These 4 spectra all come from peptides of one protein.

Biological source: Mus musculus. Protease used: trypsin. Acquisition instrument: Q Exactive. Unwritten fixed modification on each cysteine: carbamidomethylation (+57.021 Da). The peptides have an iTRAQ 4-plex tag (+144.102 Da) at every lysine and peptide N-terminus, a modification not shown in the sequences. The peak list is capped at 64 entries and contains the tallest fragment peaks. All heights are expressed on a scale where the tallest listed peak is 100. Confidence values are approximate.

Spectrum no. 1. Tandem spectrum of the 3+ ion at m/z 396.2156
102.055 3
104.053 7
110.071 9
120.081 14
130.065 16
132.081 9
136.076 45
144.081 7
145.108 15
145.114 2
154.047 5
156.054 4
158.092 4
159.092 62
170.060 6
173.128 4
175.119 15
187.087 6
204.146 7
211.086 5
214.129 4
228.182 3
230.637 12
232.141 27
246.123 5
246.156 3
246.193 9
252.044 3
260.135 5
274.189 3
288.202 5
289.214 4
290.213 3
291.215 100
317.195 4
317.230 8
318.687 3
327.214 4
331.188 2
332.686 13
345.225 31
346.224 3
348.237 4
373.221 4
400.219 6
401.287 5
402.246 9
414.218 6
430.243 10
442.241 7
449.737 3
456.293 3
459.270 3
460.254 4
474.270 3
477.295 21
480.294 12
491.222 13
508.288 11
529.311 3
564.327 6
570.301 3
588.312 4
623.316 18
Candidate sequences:
1. SLYDSWK	99%
Matched peaks: 291.215 [y1] | 477.295 [y2] | 564.327 [y3] | 232.141 [b1] | 345.225 [b2] | 508.288 [b3] | 623.316 [b4] | 274.189 [y1-NH3] | 230.637 [y2-NH3++] | 327.214 [b2-H2O] | 204.146 [a1] | 317.230 [a2] | 480.294 [a3] | 136.076 [imm Y] | 159.092 [imm W] | 145.108 [intact tag]

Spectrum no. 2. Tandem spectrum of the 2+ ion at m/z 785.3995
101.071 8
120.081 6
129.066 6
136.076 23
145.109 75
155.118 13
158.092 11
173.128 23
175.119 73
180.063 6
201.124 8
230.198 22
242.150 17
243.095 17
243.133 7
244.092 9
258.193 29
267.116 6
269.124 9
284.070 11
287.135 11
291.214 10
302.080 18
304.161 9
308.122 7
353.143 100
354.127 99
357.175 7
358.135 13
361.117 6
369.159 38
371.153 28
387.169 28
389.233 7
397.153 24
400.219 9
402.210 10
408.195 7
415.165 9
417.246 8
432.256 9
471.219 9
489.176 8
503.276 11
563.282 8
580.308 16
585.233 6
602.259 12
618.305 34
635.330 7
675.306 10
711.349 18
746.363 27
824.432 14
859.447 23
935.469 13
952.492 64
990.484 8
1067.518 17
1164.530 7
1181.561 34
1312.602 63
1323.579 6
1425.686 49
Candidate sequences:
1. IMNDQLMYLER	99%
Matched peaks: 175.119 [y1] | 304.161 [y2] | 417.246 [y3] | 580.308 [y4] | 711.349 [y5] | 824.432 [y6] | 952.492 [y7] | 1067.518 [y8] | 1181.561 [y9] | 1312.602 [y10] | 258.193 [b1] | 389.233 [b2] | 503.276 [b3] | 618.305 [b4] | 746.363 [b5] | 859.447 [b6] | 990.484 [b7] | 158.092 [y1-NH3] | 287.135 [y2-NH3] | 400.219 [y3-NH3] | 563.282 [y4-NH3] | 935.469 [y7-NH3] | 1164.530 [y9-NH3] | 230.198 [a1] | 242.150 [int QL] | 243.133 [int LE] | 244.092 [int DQ] | 357.175 [int DQL] | 358.135 [int NDQ] | 361.117 [int MND] | 408.195 [int LMY] | 471.219 [int NDQL] | 489.176 [int MNDQ] | 101.071 [imm Q] | 136.076 [imm Y] | 145.109 [intact tag]

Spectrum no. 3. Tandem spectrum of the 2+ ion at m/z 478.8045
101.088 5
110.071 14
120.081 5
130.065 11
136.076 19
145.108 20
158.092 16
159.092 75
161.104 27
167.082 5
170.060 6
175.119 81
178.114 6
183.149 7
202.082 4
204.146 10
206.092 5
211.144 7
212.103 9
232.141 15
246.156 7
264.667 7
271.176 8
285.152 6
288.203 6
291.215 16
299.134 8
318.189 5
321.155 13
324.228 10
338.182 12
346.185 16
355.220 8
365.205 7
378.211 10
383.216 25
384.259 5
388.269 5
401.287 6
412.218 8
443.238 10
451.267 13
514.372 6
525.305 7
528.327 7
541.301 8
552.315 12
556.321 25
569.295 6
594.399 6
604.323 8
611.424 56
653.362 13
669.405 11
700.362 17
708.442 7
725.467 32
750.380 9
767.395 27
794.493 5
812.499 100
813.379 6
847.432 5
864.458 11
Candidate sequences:
1. SNPILLR	99%
Matched peaks: 175.119 [y1] | 288.203 [y2] | 401.287 [y3] | 514.372 [y4] | 611.424 [y5] | 725.467 [y6] | 232.141 [b1] | 346.185 [b2] | 443.238 [b3] | 556.321 [b4] | 669.405 [b5] | 158.092 [y1-NH3] | 271.176 [y2-NH3] | 384.259 [y3-NH3] | 594.399 [y5-NH3] | 708.442 [y6-NH3] | 204.146 [a1] | 318.189 [a2] | 528.327 [a4] | 324.228 [int PIL] | 145.108 [intact tag]

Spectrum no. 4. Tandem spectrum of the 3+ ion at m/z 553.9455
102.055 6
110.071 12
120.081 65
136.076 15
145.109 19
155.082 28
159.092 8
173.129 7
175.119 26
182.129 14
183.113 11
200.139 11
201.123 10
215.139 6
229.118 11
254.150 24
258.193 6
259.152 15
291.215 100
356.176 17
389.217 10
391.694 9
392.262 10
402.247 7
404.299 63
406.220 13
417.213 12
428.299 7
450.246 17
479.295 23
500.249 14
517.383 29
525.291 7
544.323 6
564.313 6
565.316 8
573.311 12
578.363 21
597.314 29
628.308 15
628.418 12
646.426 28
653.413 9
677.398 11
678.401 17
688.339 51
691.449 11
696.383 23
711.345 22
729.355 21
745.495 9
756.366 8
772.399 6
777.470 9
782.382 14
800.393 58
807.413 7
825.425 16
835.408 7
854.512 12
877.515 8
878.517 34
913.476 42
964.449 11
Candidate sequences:
1. LGSGNDFEVFFQR	99%
Matched peaks: 175.119 [y1] | 450.246 [y3] | 597.314 [y4] | 696.383 [y5] | 825.425 [y6] | 258.193 [b1] | 402.247 [b3] | 573.311 [b5] | 688.339 [b6] | 835.408 [b7] | 964.449 [b8] | 807.413 [y6-H2O] | 102.055 [imm E] | 120.081 [imm F] | 145.109 [intact tag]

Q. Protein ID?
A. Glutamate carboxypeptidase 2 (Folh1, O35409).

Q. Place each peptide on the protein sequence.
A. SLYDSWK (494-500), LGSGNDFEVFFQR (517-529), SNPILLR (658-664), IMNDQLMYLER (665-675).

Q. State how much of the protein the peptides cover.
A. 38 of 752 residues; coverage 5%.